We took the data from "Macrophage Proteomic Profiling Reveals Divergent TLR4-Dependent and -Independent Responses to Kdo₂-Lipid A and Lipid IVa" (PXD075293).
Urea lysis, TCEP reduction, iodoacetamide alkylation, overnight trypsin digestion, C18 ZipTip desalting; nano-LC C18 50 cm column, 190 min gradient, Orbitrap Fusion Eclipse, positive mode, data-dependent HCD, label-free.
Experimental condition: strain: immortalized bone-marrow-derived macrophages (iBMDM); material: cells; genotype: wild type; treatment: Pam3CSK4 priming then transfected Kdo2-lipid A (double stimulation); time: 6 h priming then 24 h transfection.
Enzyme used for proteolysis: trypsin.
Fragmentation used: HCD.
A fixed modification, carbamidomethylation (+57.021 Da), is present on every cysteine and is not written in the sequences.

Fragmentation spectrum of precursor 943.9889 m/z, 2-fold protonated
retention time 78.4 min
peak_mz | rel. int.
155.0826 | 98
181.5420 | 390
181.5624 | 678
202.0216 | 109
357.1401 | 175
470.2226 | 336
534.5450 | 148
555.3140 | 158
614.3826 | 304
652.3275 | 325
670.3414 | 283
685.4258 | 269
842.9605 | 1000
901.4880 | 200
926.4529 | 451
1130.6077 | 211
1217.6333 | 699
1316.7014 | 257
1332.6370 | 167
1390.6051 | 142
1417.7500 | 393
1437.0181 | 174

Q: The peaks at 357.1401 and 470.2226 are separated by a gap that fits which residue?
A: A residue mass of 113.0841, that of leucine or isoleucine (L/I), matches the observed gap of 113.0825.

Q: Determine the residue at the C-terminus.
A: The residue is lysine (K).

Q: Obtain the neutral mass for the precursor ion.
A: 1885.963 Da. Working: subtract the proton mass 1.00728 from the m/z, then multiply by 2.

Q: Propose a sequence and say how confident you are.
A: SDPGITVSTQTDAPGLTVK (confidence 0.99)

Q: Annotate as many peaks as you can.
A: 614.3826 -> y6, 685.4258 -> y7, 901.4880 -> y9, 1130.6077 -> y11, 1217.6333 -> y12, 1316.7014 -> y13, 1417.7500 -> y14, 842.9605 -> y17^2, 357.1401 -> b4, 470.2226 -> b5, 670.3414 -> b7, 652.3275 -> b7-H2O, 155.0826 -> PG internal, 555.3140 -> PGITVS internal

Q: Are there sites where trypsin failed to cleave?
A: No.